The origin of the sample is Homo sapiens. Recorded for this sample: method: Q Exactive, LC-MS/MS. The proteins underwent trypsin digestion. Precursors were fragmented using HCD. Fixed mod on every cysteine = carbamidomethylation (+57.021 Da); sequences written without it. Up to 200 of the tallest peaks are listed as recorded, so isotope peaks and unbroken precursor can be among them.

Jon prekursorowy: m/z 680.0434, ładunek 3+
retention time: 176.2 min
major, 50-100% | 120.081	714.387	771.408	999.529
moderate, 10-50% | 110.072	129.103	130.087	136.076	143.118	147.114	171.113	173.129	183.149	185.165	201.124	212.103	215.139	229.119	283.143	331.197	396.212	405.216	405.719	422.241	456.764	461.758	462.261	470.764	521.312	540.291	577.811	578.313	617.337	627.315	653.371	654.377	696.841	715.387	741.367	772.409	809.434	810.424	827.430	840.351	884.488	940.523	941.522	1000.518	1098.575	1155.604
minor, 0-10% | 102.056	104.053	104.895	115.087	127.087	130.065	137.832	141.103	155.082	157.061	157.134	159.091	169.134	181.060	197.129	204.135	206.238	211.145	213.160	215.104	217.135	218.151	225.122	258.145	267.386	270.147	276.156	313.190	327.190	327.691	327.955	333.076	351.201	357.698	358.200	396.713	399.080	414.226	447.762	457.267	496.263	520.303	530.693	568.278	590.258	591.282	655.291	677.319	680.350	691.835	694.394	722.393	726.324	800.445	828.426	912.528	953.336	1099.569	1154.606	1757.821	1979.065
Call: PRSAAGLSSLVDLGPPLMEK [0.99]
Chemical formula: C89H152N24O28S
Mass error: +7.6 ppm
Explained intensity: 62%
Cleavages seen: 11 of 19
Organism: Homo sapiens
Measured neutral mass: 2037.108 Da
Order not fixed by the main ion series: P1-G6, P16-M18
Annotation: immonium E = 102.056, immonium M = 104.053, int GP-CO = 127.087, y1-H2O+ = 129.103, y2-NH3++ = 130.065, y1-NH3+ = 130.087, int GL-CO = 143.118, y1+ = 147.114, int GP = 155.082, int GL = 171.113, int LS-CO = 173.129, int PL-CO = 183.149, int LV-CO = 185.165, int LS = 201.124, int PL = 211.145, int LV = 213.160, int VD = 215.104, int DL = 229.119, y2-H2O+ = 258.145, y2+ = 276.156, int AAGL = 313.190, b7++ = 327.190, b7++ iso1 = 327.691, y6++ = 357.698, b9-H2O++ = 405.216, b9-H2O++ iso1 = 405.719, b9++ = 414.226, b10-H2O++ = 461.758, b10-H2O++ iso1 = 462.261, b10++ = 470.764, b11++ = 520.303, b6+ = 540.291, int PPLME = 568.278, b12++ = 577.811, b12++ iso1 = 578.313, y5+ = 617.337, b7+ = 653.371, y6+ = 714.387, y6+ iso1 = 715.387, b8-H2O+ = 722.393, y7+ = 771.408, y7+ iso1 = 772.409, b9-H2O+ = 809.434, b9-NH3+ = 810.424, b9+ = 827.430, b9+ iso1 = 828.426, y8+ = 884.488, a10+ = 912.528, b10+ = 940.523, b10+ iso1 = 941.522, y9+ = 999.529, y10+ = 1098.575, y10+ iso1 = 1099.569, b12+ = 1154.606